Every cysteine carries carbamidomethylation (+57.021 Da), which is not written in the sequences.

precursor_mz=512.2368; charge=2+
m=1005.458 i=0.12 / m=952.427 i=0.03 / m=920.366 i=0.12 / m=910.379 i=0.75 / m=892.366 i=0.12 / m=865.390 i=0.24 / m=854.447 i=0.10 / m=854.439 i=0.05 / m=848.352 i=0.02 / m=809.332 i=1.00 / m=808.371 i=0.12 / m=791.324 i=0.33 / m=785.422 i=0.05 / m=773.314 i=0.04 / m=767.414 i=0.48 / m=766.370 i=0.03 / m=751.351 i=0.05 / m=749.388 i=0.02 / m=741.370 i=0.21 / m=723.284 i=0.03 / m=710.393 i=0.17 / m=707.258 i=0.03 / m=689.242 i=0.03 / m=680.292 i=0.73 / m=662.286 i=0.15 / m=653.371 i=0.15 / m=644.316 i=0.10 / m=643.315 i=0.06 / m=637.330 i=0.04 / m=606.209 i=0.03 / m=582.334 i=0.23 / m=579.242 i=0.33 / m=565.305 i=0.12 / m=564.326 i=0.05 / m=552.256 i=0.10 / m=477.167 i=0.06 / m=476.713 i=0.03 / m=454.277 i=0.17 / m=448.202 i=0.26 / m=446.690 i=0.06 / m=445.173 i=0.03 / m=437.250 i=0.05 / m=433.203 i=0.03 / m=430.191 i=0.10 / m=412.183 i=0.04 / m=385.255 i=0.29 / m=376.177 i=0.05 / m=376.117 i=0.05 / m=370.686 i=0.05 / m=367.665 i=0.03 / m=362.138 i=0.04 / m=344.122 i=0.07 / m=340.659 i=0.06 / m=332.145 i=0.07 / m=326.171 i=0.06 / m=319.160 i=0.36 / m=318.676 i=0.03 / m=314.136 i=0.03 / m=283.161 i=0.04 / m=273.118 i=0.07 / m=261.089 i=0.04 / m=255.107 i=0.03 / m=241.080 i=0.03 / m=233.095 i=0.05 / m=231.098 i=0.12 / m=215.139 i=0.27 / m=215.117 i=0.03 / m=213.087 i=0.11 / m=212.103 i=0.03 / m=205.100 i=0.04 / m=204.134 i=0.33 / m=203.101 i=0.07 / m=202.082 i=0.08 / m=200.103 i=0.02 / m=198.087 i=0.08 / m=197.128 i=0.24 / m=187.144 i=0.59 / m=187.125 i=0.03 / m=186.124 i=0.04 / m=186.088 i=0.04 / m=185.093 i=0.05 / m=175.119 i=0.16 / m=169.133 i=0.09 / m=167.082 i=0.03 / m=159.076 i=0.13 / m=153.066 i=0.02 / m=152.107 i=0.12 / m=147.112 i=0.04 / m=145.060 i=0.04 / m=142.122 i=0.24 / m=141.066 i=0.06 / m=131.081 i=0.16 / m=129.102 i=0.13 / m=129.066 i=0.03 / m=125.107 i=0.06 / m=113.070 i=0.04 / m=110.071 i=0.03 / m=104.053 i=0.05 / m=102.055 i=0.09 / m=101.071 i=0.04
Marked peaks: 147.112 y1+ +K, 204.134 y2+ +G, 319.160 y3+ +D, 448.202 y4+ +E, 579.242 y5+ +M, 680.292 y6+ +T, 809.332 y7+ +E, 910.379 y8+ +T, 215.139 b2+ +LT, 129.102 y1-H2O+, 186.124 y2-H2O+, 430.191 y4-H2O+, 662.286 y6-H2O+, 791.324 y7-H2O+, 892.366 y8-H2O+, 446.690 y8-H2O++, 197.128 b2-H2O+, 326.171 b3-H2O+, 187.144 a2+, 203.101 internal TE-CO, 205.100 internal TM-CO, 213.087 internal TE-H2O, 231.098 internal TE, 233.095 internal TM, 261.089 internal ME, 314.136 internal TET-H2O, 332.145 internal TET, 362.138 internal ETM, 376.117 internal MED, 477.167 internal TMED, 102.055 imm. E, 104.053 imm. M
First choice: LTETMEDGK
Conf.: 99%
Modifications: none; Formula: C41H70N10O18S; Calculated monoisotopic mass: 1022.4590 Da; Error: +0.0 ppm; Intensity explained: 55%; Backbone bonds with an ion: 8 of 8; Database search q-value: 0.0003; Neutral mass: 1022.459 Da

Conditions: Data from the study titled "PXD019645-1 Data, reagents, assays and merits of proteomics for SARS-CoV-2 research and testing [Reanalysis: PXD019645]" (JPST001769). The protein sample was treated with trypsin for digestion. The peptides were measured on Orbitrap Fusion Lumos.